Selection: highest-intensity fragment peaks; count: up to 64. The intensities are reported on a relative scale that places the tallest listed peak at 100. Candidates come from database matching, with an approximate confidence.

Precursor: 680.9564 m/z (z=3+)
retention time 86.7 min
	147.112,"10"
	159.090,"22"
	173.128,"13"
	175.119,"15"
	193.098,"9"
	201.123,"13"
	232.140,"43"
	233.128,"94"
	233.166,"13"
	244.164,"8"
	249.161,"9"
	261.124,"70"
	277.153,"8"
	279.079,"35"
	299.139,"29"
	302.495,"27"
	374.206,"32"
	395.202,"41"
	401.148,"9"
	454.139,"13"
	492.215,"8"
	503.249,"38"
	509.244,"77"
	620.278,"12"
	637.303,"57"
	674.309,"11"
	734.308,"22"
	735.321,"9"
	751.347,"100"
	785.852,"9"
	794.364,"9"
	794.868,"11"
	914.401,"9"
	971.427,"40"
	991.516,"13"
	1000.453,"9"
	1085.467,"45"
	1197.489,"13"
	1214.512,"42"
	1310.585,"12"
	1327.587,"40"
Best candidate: no reliable match
Neutral mass: 2039.847 Da

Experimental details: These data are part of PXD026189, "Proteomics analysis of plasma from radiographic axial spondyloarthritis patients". This one is from Homo sapiens. Conditions of this sample: material: depleted plasma; time: baseline; treatment: none (pre-treatment); clinical group: axial spondyloarthritis, responder. Cleavage enzyme: trypsin. Source instrument: Q Exactive HF.